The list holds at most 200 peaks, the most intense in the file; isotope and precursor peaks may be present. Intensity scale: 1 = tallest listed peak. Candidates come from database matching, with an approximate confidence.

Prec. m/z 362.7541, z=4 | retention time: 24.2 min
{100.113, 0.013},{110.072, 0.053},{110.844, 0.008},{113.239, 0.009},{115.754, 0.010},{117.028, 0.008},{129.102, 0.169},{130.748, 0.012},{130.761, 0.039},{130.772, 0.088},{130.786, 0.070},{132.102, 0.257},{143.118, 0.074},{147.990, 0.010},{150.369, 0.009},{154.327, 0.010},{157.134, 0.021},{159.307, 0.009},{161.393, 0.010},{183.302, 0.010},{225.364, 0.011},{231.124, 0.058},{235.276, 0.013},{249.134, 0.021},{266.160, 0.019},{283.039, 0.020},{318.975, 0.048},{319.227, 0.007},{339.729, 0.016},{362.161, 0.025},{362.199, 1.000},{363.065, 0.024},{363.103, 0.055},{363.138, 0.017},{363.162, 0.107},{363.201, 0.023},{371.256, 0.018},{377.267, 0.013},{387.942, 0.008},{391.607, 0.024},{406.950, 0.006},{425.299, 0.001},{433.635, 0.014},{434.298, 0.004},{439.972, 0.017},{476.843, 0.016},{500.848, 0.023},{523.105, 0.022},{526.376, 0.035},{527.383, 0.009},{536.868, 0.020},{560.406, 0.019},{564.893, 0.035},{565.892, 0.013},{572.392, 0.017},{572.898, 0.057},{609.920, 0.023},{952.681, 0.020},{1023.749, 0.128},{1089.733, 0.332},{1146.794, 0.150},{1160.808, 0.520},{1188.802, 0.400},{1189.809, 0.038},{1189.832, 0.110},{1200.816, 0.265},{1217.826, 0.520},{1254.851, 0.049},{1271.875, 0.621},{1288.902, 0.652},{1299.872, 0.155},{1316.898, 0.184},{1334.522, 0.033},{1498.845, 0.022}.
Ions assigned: imm(H) (110.072); y1 (132.102); b2-17 (249.134); b2 (266.160); b5^2+ (339.729); y7-17^2+ (377.267); b9-18^2+ (564.893); b9 (1146.794); a10 (1189.832); b10-17 (1200.816); b10 (1217.826); a11 (1288.902); b11-17 (1299.872); b11 (1316.898)
Proposed sequence: KHKRKKVKLAVL - 0.90
Calculated monoisotopic mass: 1446.9875 Da
Precursor error: -0.1 ppm
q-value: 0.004
Protein match: Ubiquitin-ribosomal protein eS31 fusion protein (RPS27A, P62979)
Protein's organism: Homo sapiens
Neutral mass: 1446.987 Da
Order taken from the database: K1-H2, K3-K5, K6-L9

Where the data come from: Origin (species): Homo sapiens. Conditions of this sample: material: leukemic blasts; clinical group: acute myeloid leukemia; extract: MHC class I peptides. These are peptides measured without any protease digest. Which instrument? Q Exactive HF.